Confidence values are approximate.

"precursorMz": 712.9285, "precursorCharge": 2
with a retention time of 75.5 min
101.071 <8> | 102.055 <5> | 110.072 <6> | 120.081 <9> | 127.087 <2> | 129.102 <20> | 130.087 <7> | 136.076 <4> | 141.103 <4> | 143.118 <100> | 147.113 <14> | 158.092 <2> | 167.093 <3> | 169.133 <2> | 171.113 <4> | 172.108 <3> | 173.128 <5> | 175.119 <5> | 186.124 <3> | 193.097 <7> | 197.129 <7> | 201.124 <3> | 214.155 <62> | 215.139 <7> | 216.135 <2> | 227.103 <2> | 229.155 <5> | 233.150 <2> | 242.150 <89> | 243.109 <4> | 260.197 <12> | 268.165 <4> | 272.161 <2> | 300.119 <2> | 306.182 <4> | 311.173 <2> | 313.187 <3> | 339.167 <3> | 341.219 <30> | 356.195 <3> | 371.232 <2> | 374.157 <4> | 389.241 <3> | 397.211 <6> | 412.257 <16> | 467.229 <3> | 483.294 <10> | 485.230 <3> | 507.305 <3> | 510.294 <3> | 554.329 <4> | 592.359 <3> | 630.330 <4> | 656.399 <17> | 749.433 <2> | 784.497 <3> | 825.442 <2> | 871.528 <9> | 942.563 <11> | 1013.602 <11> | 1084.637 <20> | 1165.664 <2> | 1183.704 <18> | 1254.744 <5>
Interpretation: [+57.0215]-IAVAAASKPAVEIK [highly likely]
Molecular formula: C64H113N17O19
Theoretical neutral mass: 1423.8399 Da
Mass error: +1.8 ppm
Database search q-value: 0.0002
Precursor neutral mass: 1423.842 Da
Peak identities:
| m/z | ion |
|---|---|
| 143.118 | a1 |
| 242.150 | b2 |
| 214.155 | a2 |
| 341.219 | b3 |
| 1084.637 | y11 |
| 129.102 | y1-H2O |
| 1183.704 | y12 |
| 656.399 | y6 |
| 412.257 | b4 |
| 147.113 | y1 |
| 260.197 | y2 |
| 1013.602 | y10 |
| 942.563 | y9 |
| 483.294 | b5 |
| 871.528 | y8 |
| 130.087 | y1-NH3 |
| 397.211 | int(PAVE) |
| 102.055 | immonium E |
| 1254.744 | y13 |
| 554.329 | b6 |
| 171.113 | b1 |
| 268.165 | int(PAV) |
| 784.497 | y7 |
| 592.359 | y12++ |
| 313.187 | int(SKP) |
| 507.305 | y10++ |
| 389.241 | y3 |
| 510.294 | b11-NH3++ |
| 216.135 | int(SK) |
| 1165.664 | b12 |
| 371.232 | y3-H2O |

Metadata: organism=Homo sapiens. Experimental condition: material: skin stratum corneum (tape strip); clinical group: actinic keratosis lesion. Peptides were generated by digestion with trypsin. Which instrument and fragmentation? Q Exactive and HCD.